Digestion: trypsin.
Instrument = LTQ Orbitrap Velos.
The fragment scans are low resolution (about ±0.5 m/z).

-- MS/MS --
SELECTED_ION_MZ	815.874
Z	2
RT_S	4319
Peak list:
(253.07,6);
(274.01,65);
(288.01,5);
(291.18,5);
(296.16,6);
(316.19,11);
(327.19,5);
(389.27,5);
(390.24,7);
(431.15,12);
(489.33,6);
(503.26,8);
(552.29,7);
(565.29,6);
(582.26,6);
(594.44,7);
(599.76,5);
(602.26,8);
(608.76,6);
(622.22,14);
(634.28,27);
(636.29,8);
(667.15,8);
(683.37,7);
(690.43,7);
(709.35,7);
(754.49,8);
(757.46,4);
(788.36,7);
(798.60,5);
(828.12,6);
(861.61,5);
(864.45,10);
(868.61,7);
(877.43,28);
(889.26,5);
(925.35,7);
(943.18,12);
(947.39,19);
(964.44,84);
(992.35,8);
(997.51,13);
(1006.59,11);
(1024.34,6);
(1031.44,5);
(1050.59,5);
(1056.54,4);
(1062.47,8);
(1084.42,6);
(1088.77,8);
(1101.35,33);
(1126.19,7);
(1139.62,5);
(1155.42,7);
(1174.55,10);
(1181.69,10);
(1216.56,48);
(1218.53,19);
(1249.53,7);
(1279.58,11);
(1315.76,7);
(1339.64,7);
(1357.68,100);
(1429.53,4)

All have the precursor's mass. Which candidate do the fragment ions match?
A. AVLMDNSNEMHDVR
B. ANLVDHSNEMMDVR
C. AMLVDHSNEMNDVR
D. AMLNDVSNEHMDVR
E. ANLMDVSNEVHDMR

C

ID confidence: almost certain, 99%
What each peak is: 274.01 (y2), 316.19 (b3), 389.27 (y3), 503.26 (y4), 608.76 (y10 2+), 634.28 (y5), 754.49 (b7), 877.43 (y7), 947.39 (y8-NH3), 964.44 (y8), 997.51 (b9), 1084.42 (y9-NH3), 1101.35 (y9), 1216.56 (y10), 1339.64 (b12-H2O), 1357.68 (b12)